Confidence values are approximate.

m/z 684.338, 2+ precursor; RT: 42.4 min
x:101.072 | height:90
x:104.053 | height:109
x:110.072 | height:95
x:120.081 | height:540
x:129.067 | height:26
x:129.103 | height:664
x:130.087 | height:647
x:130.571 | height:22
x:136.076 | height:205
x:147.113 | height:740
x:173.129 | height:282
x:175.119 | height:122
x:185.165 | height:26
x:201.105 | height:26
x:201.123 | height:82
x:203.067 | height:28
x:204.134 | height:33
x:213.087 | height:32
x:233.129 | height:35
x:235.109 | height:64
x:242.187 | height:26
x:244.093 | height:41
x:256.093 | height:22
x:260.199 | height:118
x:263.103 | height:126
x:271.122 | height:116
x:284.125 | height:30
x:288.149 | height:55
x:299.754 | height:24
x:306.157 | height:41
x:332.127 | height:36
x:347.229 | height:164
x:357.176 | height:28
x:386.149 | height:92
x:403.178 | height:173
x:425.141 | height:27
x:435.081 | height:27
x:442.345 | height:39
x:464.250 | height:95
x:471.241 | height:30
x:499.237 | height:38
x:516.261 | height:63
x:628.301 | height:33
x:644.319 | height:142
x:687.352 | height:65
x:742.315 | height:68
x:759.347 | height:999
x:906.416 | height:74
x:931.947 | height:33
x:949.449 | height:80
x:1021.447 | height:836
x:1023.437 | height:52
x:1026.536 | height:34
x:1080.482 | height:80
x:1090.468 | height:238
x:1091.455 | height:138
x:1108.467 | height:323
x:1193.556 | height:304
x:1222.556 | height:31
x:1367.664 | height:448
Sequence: MRDIQDFDSLK
Probability correct: 50%
Competing matches: MRDIQDFDSIK (50%)
Leucine and isoleucine cannot be told apart here.
Precursor neutral mass: 1366.661 Da
Peak labels, taking the likeliest candidate:
  147.113 y1
  260.199 y2
  347.229 y3
  288.149 b2
  403.178 b3
  516.261 b4
  644.319 b5
  759.347 b6
  906.416 b7
  1021.447 b8
  1108.467 b9
  129.103 y1-18
  130.087 y1-17
  242.187 y2-18
  271.122 b2-17
  386.149 b3-17
  499.237 b4-17
  742.315 b6-17
  1090.468 b9-18
  1091.455 b9-17
  1080.482 a9
  1367.664 prec
  173.129 int(SL-28)
  201.123 int(SL)
  203.067 int(DS)
  235.109 int(DF-28)
  244.093 int(QD)
  263.103 int(DF)
  357.176 int(DIQ)
  101.072 Imm-Q
  104.053 Imm-M
  120.081 Imm-F

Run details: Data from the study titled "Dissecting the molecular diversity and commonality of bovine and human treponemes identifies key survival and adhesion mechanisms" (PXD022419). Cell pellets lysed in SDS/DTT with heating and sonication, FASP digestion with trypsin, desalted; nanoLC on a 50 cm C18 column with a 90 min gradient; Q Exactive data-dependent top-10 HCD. The sample: material: cell pellet. The protein sample was treated with trypsin for digestion. Acquisition was done on Q Exactive.